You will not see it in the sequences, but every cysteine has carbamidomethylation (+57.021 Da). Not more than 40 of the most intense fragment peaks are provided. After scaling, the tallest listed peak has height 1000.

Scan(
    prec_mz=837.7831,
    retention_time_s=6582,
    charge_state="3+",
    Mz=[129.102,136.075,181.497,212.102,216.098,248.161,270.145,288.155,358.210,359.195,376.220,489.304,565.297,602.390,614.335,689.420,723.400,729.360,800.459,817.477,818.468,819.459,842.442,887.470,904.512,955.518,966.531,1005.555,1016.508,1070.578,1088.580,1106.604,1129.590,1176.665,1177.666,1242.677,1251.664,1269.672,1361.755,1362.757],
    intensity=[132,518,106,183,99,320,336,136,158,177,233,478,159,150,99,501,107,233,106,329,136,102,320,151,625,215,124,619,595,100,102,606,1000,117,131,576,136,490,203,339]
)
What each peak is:
1129.590  b10
904.512  y8
1005.555  y9
1106.604  y10
1016.508  b9
1242.677  b11
136.075  immonium Y
689.420  y6
1269.672  y11
489.304  y4
270.145  b3-H2O
817.477  y7
248.161  y2
376.220  y3
359.195  y3-NH3
565.297  b10++
358.210  y3-H2O
887.470  b8
602.390  y5
288.155  b3
1251.664  y11-H2O
129.102  y1-H2O
800.459  y7-NH3
216.098  SQ internal
Best match: SSLLDGKWELIYTTSQSILQTK
Confidence: 99%
Formula: C113H183N27O37 | Calculated monoisotopic mass: 2510.3268 Da | Matched intensity: 77% | Bonds covered: 14 of 21 | From protein: Plastid-lipid-associated protein 4 (KIW84_015819, A0A9D5BRU4) | Taxon: Pisum sativum | Precursor neutral mass: 2510.327 Da | Order not shown by the fragments: S1-L3, L4-W8, T21-K22

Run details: The sample was taken from Lathyrus oleraceus. Conditions of this sample: material: chloroplast membrane fraction; extract: sucrose gradient membrane fraction, in-gel tryptic digest. The sample was digested using trypsin. Spectrometer: Orbitrap Eclipse.